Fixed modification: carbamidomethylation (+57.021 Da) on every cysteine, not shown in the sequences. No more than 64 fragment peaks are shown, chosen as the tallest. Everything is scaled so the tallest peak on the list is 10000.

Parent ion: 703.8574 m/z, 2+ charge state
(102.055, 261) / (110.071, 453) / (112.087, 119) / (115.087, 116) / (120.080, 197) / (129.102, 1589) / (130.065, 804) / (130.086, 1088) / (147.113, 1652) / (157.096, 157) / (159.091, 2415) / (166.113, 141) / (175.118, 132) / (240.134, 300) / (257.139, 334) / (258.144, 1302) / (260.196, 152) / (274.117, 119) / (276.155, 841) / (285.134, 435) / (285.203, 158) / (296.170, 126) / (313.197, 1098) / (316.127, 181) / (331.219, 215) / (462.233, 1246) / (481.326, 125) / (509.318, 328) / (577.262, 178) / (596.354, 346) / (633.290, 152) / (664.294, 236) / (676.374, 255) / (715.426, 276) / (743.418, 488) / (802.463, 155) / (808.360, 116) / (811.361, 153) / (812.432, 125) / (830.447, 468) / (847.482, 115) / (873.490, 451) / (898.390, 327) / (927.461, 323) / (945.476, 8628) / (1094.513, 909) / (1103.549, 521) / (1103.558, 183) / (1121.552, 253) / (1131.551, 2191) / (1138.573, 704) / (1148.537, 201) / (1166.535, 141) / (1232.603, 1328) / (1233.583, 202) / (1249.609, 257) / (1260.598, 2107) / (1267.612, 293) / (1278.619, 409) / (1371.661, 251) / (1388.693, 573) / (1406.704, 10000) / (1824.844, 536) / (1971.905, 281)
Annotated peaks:
mz,ion
147.113,y1 +K
276.155,y2 +E
462.233,y3 +W
577.262,y4 +D
664.294,y5 +S
811.361,y6 +F
898.390,y7 +S
1094.513,y9 +PV
157.096,b2 +GV
313.197,b3 +R
509.318,b5 +PV
596.354,b6 +S
743.418,b7 +F
830.447,b8 +S
945.476,b9 +D
1131.551,b10 +W
1260.598,b11 +E
130.086,y1-NH3
258.144,y2-H2O
1232.603,y10-H2O
1233.583,y10-NH3
296.170,b3-NH3
812.432,b8-H2O
927.461,b9-H2O
129.102,a2
285.203,a3
481.326,a5
715.426,a7
1103.558,a10
1406.704,parent
316.127,int(WE)
633.290,int(PVSFSD)
102.055,E immonium
112.087,R-NH3 immonium
120.080,F immonium
159.091,W immonium
Shortlist:
1) GVRPVSFSDWEK (prob. 0.99)
Calculated monoisotopic mass: 1405.6990 Da; Precursor error: +0.9 ppm; Intensity explained: 83%; Bonds covered: 9 of 11; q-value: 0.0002; Neutral mass: 1405.700 Da; Stretches of unproven order: G1-V2, P4-V5

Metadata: The peptides come from proteins digested with trypsin. Instrument = Orbitrap Fusion Lumos.